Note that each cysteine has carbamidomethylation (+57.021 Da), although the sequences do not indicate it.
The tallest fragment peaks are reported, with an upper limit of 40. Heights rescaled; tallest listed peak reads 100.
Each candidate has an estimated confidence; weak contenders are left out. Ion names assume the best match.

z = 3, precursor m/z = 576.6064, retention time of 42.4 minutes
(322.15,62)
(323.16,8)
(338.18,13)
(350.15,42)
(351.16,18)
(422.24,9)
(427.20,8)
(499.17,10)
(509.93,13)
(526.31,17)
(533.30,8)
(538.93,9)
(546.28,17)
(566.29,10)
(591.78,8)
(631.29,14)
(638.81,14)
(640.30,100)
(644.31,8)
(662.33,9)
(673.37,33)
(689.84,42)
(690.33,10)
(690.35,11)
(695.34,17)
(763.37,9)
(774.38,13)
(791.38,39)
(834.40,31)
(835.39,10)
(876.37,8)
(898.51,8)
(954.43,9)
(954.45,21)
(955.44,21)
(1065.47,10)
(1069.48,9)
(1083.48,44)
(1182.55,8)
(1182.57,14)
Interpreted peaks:
| m/z | ion |
|---|---|
| 533.30 | y4 |
| 662.33 | y5 |
| 791.38 | y6 |
| 954.43 | y7 |
| 1083.48 | y8 |
| 1182.55 | y9 |
| 591.78 | y9++ |
| 640.30 | y10++ |
| 427.20 | y10+++ |
| 689.84 | y11++ |
| 350.15 | b2 |
| 546.28 | b4 |
| 774.38 | b6 |
| 644.31 | y5-H2O |
| 323.16 | y5-NH3++ |
| 1065.47 | y8-H2O |
| 631.29 | y10-H2O++ |
| 322.15 | a2 |
Possible peptides:
- YWVPVEYEEEEKK (99%)
Mods: none
Elemental formula: C81H114N16O26
Calculated monoisotopic mass: 1726.8090 Da
Intensity explained: 59%
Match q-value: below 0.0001
From protein: Protein flightless-1 homolog (FLII, Q13045)
Location: 940-952
Protein's organism: Homo sapiens
Neutral mass: 1726.797 Da
Order not shown by the fragments: Y1-W2, E10-K13

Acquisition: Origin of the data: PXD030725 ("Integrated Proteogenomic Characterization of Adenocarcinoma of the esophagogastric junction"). The sample originates from Homo sapiens. Sample conditions: material: esophagogastric junction tissue. Protein cleavage by trypsin. The instrument was autoflex.